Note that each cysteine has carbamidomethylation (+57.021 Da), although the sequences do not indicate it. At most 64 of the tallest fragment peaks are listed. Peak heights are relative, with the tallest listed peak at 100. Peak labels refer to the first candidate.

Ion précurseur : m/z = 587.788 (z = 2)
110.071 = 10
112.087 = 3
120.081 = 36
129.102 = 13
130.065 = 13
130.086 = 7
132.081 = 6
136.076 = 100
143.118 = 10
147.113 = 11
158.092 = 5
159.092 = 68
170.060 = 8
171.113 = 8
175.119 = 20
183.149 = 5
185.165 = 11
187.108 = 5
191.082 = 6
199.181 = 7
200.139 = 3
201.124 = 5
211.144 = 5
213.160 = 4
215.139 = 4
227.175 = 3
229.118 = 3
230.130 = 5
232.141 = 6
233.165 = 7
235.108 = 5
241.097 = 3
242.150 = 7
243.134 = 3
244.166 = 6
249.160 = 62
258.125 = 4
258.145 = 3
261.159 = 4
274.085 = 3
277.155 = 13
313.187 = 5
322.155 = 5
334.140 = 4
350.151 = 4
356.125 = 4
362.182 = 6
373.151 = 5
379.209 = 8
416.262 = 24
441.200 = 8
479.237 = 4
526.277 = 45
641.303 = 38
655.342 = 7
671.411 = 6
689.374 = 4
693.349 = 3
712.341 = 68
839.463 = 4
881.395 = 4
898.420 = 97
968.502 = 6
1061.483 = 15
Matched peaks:
ion	m/z
y1 +R	175.119
y2 +G	232.141
y3 +F	379.209
y4 +F	526.277
y5 +D	641.303
y6 +A	712.341
y7 +W	898.420
y8 +Y	1061.483
b2 +LY	277.155
y1-NH3	158.092
y3-NH3	362.182
y7-NH3	881.395
y7-NH3++	441.200
a2	249.160
int. WA-CO	230.130
int. WA	258.125
int. YW-CO	322.155
int. ADF	334.140
int. YW	350.151
int. WAD	373.151
Imm-R-NH3	112.087
Imm-F	120.081
Imm-Y	136.076
Imm-W	159.092
Best hit: LYWADFFGR
P(correct): 99%
Chemical formula: C59H75N13O13; Bond coverage: 8 of 8; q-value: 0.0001; Protein match: Flagellar protein FlgN (GQ588_11750, A0A857DIZ8); Taxon: Dehalobacter restrictus; Precursor neutral mass: 1173.561 Da; Order not fixed by the main ion series: none

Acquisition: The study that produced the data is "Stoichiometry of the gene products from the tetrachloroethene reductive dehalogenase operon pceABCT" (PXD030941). Sampled organism(s): Dehalobacter restrictus. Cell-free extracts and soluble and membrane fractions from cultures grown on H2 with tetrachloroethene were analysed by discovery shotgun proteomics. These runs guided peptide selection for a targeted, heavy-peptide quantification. Proteolysis was carried out with trypsin. Measured on Orbitrap Exploris 480 (HCD).